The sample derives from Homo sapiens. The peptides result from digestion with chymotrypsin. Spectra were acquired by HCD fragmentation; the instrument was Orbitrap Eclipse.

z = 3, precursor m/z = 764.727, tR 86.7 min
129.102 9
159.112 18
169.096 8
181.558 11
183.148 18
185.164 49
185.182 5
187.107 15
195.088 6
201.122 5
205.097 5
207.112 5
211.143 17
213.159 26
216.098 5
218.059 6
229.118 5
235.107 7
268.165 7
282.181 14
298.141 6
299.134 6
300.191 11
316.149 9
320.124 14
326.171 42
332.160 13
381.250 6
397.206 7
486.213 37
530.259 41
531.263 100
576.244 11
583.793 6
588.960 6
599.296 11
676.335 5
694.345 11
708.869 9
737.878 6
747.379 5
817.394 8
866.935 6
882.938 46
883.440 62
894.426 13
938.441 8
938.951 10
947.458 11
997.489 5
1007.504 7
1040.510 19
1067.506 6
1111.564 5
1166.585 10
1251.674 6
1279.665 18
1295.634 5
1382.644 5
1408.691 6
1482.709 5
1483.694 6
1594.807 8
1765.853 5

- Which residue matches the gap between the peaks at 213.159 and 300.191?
  The residue mass of serine (S) is 87.032, which matches the gap of 87.032.

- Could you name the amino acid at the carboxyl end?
  Leucine or isoleucine [L/I].

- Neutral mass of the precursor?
  The m/z less the proton mass (1.00728), all multiplied by 3, is 2291.159 Da.

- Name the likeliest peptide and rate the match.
  LVSVEPALDEQARADVIHGC[+57.0215]L
Certainty: very strong, 99%
Alternative assignments: nothing close

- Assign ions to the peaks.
  185.16 a2; 213.16 b2; 282.18 b3-H2O; 298.14 int EPA; 300.19 b3; 316.15 int SVE; 326.17 int VEP; 381.25 b4-H2O; 397.21 int VEPA; 486.21 y4; 599.30 y5; 882.94 y16++; 883.44 y16++ M+1; 938.95 y17-NH3++; 947.46 y17++; 1111.56 y10; 1483.69 y13; 1594.81 b15

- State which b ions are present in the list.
  b2, b3 and b15.

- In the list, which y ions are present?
  y4, y5, y10, y13, y16 and y17.

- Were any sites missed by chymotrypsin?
  Number missed: 2, directly after L1 and L8.